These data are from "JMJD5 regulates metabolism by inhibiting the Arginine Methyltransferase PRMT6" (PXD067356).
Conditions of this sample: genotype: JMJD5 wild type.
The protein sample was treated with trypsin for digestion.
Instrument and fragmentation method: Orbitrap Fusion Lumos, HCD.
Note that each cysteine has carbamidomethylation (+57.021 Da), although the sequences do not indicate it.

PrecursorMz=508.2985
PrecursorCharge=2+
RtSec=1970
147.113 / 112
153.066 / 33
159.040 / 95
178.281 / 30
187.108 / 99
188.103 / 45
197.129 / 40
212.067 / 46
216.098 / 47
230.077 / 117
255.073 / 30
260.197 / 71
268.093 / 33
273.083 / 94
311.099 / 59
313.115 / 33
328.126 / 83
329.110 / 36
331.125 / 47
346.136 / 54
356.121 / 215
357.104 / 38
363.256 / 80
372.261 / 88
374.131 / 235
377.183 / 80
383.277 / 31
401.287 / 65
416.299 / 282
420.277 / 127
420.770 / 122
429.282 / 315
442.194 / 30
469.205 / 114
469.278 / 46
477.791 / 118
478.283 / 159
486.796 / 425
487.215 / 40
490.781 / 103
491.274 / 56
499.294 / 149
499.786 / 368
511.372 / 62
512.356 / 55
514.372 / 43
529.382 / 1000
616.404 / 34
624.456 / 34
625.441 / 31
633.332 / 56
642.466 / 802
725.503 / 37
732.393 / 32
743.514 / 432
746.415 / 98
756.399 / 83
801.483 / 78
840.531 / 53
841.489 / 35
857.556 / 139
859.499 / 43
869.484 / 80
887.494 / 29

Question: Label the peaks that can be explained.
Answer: y1 +K = 147.11, y2 +L = 260.20, y3 +R = 416.30, y4 +I = 529.38, y5 +I = 642.47, y6 +T = 743.51, y6(2+) = 372.26, y7 +N = 857.56, y7(2+) = 429.28, b1 +(carb)-D = 159.04, b2 +N = 273.08, b3 +T = 374.13, b4 +I = 487.22, b6 +IR = 756.40, b7 +L = 869.48, y4-H2O = 511.37, y4-NH3 = 512.36, y5-NH3 = 625.44, y6-H2O = 725.50, y6-H2O(2+) = 363.26, y7-NH3 = 840.53, y7-H2O(2+) = 420.28, y7-NH3(2+) = 420.77, b2-H2O = 255.07, b3-H2O = 356.12, b3-NH3 = 357.10, b4-H2O = 469.21, a3 = 346.14, a7 = 841.49, precursor-H2O(2+) = 499.29, precursor-NH3(2+) = 499.79, int(NT-CO) = 188.10, int(NT) = 216.10, int(IIR) = 383.28

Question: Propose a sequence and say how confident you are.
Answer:
- (carb)-DNTIIRLK, probability 90%

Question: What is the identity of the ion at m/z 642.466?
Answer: m/z 642.466 = y5; the last 5 residues (IIRLK), charge 1+.

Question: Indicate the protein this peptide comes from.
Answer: M-phase phosphoprotein 9 (MPHOSPH9, Q99550, Homo sapiens), residues 707 to 714.

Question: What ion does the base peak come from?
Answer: The ion y4 accounts for m/z 529.382: the last 4 residues (IRLK), charge 1+.

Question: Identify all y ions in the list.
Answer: y1, y2, y3, y4, y5, y6 and y7.